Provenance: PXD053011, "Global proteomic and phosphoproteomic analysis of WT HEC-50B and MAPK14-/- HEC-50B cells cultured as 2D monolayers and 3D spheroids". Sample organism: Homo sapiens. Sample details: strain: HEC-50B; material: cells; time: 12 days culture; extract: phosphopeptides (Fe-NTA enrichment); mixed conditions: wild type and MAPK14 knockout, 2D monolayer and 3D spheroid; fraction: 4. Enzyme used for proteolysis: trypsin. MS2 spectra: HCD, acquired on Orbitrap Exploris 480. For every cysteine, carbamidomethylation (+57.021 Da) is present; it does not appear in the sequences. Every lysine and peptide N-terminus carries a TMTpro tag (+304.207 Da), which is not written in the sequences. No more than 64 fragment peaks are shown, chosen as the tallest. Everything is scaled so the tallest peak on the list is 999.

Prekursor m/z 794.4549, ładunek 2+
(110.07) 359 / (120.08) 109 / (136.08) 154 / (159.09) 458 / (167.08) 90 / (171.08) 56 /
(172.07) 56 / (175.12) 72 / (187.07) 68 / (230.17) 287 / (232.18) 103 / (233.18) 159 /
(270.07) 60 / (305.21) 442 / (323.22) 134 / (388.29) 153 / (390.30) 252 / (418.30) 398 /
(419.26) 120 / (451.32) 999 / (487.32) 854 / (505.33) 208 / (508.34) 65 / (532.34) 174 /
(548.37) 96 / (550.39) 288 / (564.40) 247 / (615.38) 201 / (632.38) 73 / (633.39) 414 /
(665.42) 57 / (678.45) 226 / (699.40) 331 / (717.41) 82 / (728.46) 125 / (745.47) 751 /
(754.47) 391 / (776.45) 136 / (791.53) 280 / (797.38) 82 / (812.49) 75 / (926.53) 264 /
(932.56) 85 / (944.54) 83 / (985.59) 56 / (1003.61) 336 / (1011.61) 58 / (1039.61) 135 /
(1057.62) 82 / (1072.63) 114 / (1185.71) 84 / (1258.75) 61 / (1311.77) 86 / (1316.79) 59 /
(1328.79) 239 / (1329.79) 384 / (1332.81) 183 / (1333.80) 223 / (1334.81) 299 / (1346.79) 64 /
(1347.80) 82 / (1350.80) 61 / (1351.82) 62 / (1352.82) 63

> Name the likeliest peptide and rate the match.
IS[+79.9663]PDLNIK - high

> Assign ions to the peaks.
451.32	y1
487.32	b2-H3PO4
745.47	precursor-H3PO4++
305.21	intact tag
418.30	b1
1003.61	y6
699.40	b4-H3PO4
791.53	y4
926.53	b6-H3PO4
390.30	a1
564.40	y2
678.45	y3
1039.61	b7-H3PO4
1072.63	y7-H3PO4
797.38	b4
812.49	b5-H3PO4

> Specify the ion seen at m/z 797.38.
The peak at m/z 797.38 is b4: the first 4 residues (ISPD), charge 1+.

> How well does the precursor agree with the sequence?
The calculated m/z is 794.4538, so the error is +1.4 ppm.

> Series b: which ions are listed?
b1 and b4.

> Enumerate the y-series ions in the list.
y1, y2, y3, y4 and y6.